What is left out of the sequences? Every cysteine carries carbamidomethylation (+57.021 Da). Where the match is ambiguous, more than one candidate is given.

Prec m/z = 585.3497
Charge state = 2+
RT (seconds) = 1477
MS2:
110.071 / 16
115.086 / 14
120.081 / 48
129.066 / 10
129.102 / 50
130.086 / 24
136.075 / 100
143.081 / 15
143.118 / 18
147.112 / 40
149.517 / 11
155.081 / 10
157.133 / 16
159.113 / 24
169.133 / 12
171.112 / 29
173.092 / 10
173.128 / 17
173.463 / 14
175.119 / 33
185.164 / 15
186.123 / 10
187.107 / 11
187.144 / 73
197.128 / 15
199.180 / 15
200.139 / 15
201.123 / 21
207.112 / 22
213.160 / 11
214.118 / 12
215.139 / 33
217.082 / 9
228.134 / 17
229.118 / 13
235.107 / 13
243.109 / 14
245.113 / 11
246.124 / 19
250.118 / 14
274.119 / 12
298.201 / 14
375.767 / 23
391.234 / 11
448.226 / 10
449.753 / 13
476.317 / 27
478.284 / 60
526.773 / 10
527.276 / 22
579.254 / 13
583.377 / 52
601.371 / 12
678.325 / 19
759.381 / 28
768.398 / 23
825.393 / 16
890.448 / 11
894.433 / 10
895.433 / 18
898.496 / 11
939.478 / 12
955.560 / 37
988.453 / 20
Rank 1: ITPEKPLPFK 0.90
Mods: none; Precursor mass error: -0.6 ppm; Explained intensity: 30%; Bonds covered: 4 of 9; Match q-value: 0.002; Order not fixed by the main ion series: I1-T2, P3-K5, P6-L7, P8-F9
Matched peaks: 187.144 a(2), 478.284 y(8)(2+), 129.102 y(1)-18, 120.081 imm. F, 147.112 y(1), 955.560 y(8), 215.139 b(2), 130.086 y(1)-17, 197.128 b(2)-18, 601.371 y(5), 391.234 y(3)

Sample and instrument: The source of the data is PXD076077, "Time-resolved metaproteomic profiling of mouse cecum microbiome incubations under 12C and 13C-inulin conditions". Proteolytic enzyme: trypsin. Mass spectrometer: Orbitrap Fusion. Fragmentation method: HCD.